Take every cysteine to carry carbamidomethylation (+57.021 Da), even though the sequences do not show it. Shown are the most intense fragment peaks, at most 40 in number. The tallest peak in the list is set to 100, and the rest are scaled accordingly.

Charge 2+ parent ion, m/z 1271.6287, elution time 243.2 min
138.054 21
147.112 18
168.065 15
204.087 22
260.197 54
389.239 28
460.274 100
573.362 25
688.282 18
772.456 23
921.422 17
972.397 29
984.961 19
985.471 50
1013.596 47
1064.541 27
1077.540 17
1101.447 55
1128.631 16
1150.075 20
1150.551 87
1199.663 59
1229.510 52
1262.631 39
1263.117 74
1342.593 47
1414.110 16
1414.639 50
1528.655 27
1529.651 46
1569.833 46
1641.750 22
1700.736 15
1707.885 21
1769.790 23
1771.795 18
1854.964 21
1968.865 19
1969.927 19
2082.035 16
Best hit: LEGDASDFHEQIADLQAQIAELK with an M+1 precursor
ID confidence: very likely, 90%
Modified residues: none | Formula: C110H173N29O40 | Protein's organism: Homo sapiens | Residues whose order the peaks leave open: L1-E2, G3-D7, F8-H9, A17-Q18
Peak assignments: y1+ = 147.112 | y2+ = 260.197 | y3+ = 389.239 | y4+ = 460.274 | y5+ = 573.362 | y7+ = 772.456 | y9+ = 1013.596 | y10+ = 1128.631 | y11+ = 1199.663 | y14+ = 1569.833 | y21++ = 1150.075 | b7+ = 688.282 | b9+ = 972.397 | b10+ = 1101.447 | b11+ = 1229.510 | b12+ = 1342.593 | b14+ = 1528.655 | b15+ = 1641.750 | b16+ = 1769.790 | b18+ = 1968.865 | b18++ = 984.961 | precursor-NH3++ = 1262.631 | b14+ isotope = 1529.651

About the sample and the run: In terms of species, the sample is from Homo sapiens. Sample details: fraction: 07. The digest was prepared with trypsin. Fragmentation was done with HCD.